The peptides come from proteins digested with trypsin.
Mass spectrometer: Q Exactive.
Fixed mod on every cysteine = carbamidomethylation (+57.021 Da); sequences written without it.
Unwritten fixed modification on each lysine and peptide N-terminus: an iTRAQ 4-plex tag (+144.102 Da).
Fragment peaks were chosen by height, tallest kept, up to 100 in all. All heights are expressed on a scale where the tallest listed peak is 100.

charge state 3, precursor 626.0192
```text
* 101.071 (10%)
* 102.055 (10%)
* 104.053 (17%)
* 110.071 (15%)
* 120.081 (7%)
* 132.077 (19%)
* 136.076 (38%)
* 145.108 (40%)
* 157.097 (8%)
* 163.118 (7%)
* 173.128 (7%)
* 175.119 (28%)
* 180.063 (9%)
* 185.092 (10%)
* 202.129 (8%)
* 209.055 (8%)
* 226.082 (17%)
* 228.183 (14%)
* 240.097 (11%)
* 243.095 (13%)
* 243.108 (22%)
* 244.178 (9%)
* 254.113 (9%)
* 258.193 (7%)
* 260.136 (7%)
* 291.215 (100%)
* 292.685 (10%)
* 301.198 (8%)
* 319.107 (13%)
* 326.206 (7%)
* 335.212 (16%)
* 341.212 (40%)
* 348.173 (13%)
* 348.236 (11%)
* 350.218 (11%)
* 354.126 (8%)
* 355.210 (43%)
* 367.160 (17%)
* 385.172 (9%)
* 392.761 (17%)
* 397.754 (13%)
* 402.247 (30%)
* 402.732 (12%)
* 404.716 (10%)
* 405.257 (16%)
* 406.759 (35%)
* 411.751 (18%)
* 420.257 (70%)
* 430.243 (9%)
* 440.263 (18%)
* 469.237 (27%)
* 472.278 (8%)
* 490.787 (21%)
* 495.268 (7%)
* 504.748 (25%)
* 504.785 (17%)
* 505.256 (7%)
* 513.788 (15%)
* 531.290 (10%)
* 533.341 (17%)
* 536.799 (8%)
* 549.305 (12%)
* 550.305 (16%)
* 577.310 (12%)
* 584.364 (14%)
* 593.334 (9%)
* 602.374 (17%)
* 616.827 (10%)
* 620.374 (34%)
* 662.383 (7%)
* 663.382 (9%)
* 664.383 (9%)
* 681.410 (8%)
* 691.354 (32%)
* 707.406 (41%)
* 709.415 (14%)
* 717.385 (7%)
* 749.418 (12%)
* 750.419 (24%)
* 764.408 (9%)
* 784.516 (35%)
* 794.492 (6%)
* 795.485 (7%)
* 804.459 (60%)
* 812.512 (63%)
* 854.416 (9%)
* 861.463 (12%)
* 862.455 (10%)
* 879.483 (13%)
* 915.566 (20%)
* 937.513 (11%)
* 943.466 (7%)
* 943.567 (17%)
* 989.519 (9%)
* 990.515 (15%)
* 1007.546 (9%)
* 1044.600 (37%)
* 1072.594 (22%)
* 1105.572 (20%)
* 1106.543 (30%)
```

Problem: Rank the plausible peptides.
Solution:
1. RITSPLMEPSSIEK - near certain

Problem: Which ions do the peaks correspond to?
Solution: 102.055 imm(E); 104.053 imm(M); 145.108 whole tag; 291.215 y(1); 292.685 b(4)-18(2+); 341.212 b(5)-18(2+); 350.218 b(5)(2+); 397.754 b(6)-18(2+); 402.247 y(2)-18; 402.732 y(6)(2+); 406.759 b(6)(2+); 420.257 y(2); 472.278 b(7)(2+); 533.341 y(3); 536.799 b(8)(2+); 584.364 b(4)-18; 602.374 b(4); 620.374 y(4); 681.410 b(5)-18; 707.406 y(5); 784.516 a(6); 795.485 b(6)-17; 804.459 y(6); 812.512 b(6); 1044.600 a(8); 1072.594 b(8)

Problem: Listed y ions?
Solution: y1, y2, y3, y4, y5 and y6.

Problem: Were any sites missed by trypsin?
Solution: The sequence shows 1: after R1.

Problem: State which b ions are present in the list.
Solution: b4, b5, b6, b7 and b8.